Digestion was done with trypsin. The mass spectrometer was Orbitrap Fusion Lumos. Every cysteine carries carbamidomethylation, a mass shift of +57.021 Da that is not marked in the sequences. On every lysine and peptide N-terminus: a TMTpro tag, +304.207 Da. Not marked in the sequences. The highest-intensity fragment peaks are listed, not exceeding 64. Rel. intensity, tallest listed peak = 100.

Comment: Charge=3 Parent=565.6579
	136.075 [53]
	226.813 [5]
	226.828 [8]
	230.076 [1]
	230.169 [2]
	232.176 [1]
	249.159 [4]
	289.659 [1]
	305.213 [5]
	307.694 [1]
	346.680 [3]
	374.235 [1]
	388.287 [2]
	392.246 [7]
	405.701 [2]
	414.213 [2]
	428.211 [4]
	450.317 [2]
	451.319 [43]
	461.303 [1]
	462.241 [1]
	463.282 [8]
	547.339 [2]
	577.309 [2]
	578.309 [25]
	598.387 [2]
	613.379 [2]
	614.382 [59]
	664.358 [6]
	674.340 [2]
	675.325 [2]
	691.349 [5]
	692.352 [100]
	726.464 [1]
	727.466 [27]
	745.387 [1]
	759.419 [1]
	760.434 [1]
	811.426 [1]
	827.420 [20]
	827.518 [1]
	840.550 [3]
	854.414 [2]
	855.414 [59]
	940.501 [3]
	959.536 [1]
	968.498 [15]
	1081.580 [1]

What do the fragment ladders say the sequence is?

Charge 3+ and m/z 565.6579 put the neutral mass of the precursor at 1693.952 Da.

y ions read from the C-terminal end; the starting point is water plus a proton (19.018):
y1 451.319: +432.301 = K(+304.21)
y2 614.382: +163.063 = Y
y3 727.466: +113.084 = L/I
y4 840.550: +113.084 = L/I
From the last y ion up to MH+: 854.41 = a stretch of undetermined residues

From a start of one proton (1.007), the b ions read from the N-terminal end:
b1 392.246: +391.239 = S with the terminal +304.21
b2 463.282: +71.036 = A
b3 578.309: +115.027 = D
b4 692.352: +114.043 = N
b5 855.414: +163.062 = Y
b6 968.498: +113.084 = L/I
b7 1081.580: +113.082 = L/I
Between the last b ion and the whole peptide (MH+ - H2O): 595.37 = a gap that fits K(+304.21) + Y (order open)

Calculated mass 1693.954 Da; matched peptide SADNYLLYK. The masses do not tell L from I, so that choice is not read from the ladders.

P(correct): 99%
Matched peaks: 136.08 (immonium Y); 230.08 (internal-DN); 305.21 (tag ion); 307.69 (y2++); 392.25 (b1); 451.32 (y1); 463.28 (b2); 578.31 (b3); 614.38 (y2); 664.36 (a4); 674.34 (b4-H2O); 675.33 (b4-NH3); 692.35 (b4); 727.47 (y3); 827.42 (a5); 840.55 (y4); 855.41 (b5); 940.50 (a6); 968.50 (b6); 1081.58 (b7)